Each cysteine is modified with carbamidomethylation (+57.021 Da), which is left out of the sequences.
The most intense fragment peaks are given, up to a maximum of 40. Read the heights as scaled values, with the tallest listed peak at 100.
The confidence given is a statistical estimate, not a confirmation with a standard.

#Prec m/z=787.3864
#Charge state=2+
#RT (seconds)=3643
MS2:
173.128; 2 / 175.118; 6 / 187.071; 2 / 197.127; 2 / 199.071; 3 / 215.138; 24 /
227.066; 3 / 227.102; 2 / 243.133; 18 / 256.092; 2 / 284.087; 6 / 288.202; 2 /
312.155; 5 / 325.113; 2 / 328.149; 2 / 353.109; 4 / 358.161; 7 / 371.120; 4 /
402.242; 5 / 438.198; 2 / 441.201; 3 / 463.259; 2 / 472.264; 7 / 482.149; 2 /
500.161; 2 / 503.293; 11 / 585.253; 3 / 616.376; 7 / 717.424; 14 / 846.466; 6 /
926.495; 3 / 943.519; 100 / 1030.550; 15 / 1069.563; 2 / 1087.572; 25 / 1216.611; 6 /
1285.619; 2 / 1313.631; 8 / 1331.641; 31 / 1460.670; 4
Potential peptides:
- LES(+27.99)EGSPETLTNLR (confidence 90%)
Elemental formula: C65H108N18O27
Matched intensity: 87%
Backbone bonds with an ion: 13 of 13
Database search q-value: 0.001
Source protein: Very-long-chain (3R)-3-hydroxyacyl-CoA dehydratase 3 (HACD3, Q9P035)
Residues: 133-146
Stretches of unproven order: none
Fragment ions: 175.118 -> y1, 187.071 -> EG internal, 215.138 -> a2, 227.102 -> PE internal, 243.133 -> b2, 288.202 -> y2, 328.149 -> PET internal, 358.161 -> b3, 402.242 -> y3, 463.259 -> y8-H2O^2, 472.264 -> y8^2, 503.293 -> y4, 616.376 -> y5, 717.424 -> y6, 846.466 -> y7, 926.495 -> y8-NH3, 943.519 -> y8, 1030.550 -> y9, 1069.563 -> y10-H2O, 1087.572 -> y10, 1216.611 -> y11, 1313.631 -> y12-H2O, 1331.641 -> y12, 1460.670 -> y13

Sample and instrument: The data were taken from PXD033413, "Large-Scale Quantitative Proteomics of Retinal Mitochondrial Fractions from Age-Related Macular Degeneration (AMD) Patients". The sample material stems from Homo sapiens. Experimental condition: material: retinal pigment epithelium, organelle-enriched fraction; clinical group: no AMD (Minnesota Grading System stage 1). The protease here was trypsin. For these measurements the instrument was Orbitrap Fusion Lumos.